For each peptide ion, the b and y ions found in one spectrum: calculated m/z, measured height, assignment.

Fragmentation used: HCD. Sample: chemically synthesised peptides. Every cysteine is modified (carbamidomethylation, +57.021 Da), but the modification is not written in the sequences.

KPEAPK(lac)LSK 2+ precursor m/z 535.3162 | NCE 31
147.113 / 196 y1
226.155 / 228 b2
234.145 / 273 y2
262.147 / 4 b5++
274.176 / 10 y4++
322.703 / 7 y5++
347.229 / 72 y3
355.198 / 60 b3
358.221 / 1 y6++
362.205 / 54 b6++
418.747 / 12 b7++
426.235 / 91 b4
462.263 / 107 b8++
471.269 / 757 y8++
523.287 / 34 b5
547.345 / 32 y4
644.398 / 397 y5
715.435 / 291 y6
723.404 / 87 b6
836.488 / 77 b7
844.477 / 296 y7
923.520 / 79 b8
941.530 / 1000 y8

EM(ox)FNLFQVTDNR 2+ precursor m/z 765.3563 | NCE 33
175.119 / 205 y1
277.085 / 217 b2
289.162 / 560 y2
404.189 / 87 y3
424.154 / 25 b3
505.237 / 362 y4
538.197 / 38 b4
604.305 / 313 y5
651.281 / 51 b5
732.363 / 530 y6
879.432 / 1000 y7
992.516 / 315 y8
1106.559 / 280 y9
1253.627 / 437 y10

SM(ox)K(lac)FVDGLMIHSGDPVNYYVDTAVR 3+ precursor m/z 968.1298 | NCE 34
175.119 / 621 y1
235.075 / 281 b2
435.191 / 536 b3
446.272 / 543 y4
561.299 / 130 y5
582.259 / 138 b4
660.367 / 168 y6
823.431 / 266 y7
846.902 / 332 y15++
1100.537 / 279 y9
1111.531 / 127 y20++
1161.065 / 135 y21++
1210.585 / 109 b10
1234.599 / 372 y22++
1296.658 / 1000 y11
1468.707 / 223 y13
1555.739 / 427 y14
1692.798 / 236 y15

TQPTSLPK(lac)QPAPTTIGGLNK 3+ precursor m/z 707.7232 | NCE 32
131.081 / 34 y2++
147.113 / 256 y1
216.134 / 6 y4++
230.114 / 257 b2
261.156 / 66 y2
327.166 / 42 b3
374.240 / 5 y3
428.214 / 7 b4
431.261 / 51 y4
450.761 / 150 y9++
463.253 / 34 b8++
488.283 / 54 y5
515.246 / 39 b5
527.282 / 20 b9++
611.327 / 10 b11++
628.330 / 104 b6
698.893 / 1000 y13++
702.414 / 10 y7
803.462 / 43 y8
803.962 / 4 y15++
900.515 / 335 y9
925.499 / 26 b8
946.528 / 25 y18++
971.552 / 17 y10
1053.557 / 5 b9
1068.605 / 216 y11
1150.610 / 11 b10
1196.663 / 8 y12
1396.779 / 40 y13
1493.832 / 40 y14

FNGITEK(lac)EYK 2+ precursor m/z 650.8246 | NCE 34
147.113 / 939 y1
262.119 / 289 b2
310.176 / 214 y2
319.140 / 355 b3
496.240 / 329 b8++
639.335 / 289 y4
768.377 / 321 y5
869.425 / 1000 y6
982.509 / 151 y7
1039.531 / 490 y8

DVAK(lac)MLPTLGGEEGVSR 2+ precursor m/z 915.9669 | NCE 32
175.119 / 70 y1
215.103 / 141 b2
262.151 / 70 y2
286.140 / 80 b3
361.219 / 4 y3
418.241 / 44 y4
486.256 / 350 b4
502.754 / 1 y10++
521.286 / 8 b9++
547.283 / 44 y5
551.280 / 34 y11++
607.822 / 17 y12++
617.296 / 159 b5
673.343 / 2 y13++
676.326 / 8 y6
707.350 / 2 b13++
730.380 / 78 b6
733.348 / 28 y7
773.401 / 2 y14++
785.395 / 2 b15++
790.369 / 170 y8
827.433 / 5 b7
903.453 / 36 y9
1004.501 / 34 y10
1098.586 / 5 b10
1101.553 / 1000 y11
1214.638 / 237 y12
1284.650 / 1 b12
1345.678 / 130 y13
1545.794 / 16 y14
1616.831 / 1 y15

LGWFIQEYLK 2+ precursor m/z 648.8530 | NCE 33
147.113 / 224 y1
171.113 / 117 b2
260.197 / 140 y2
357.192 / 285 b3
423.260 / 260 y3
470.761 / 32 y7++
504.261 / 97 b4
552.303 / 250 y4
617.345 / 21 b5
680.361 / 455 y5
793.445 / 773 y6
940.514 / 1000 y7
1126.593 / 89 y8
1183.615 / 358 y9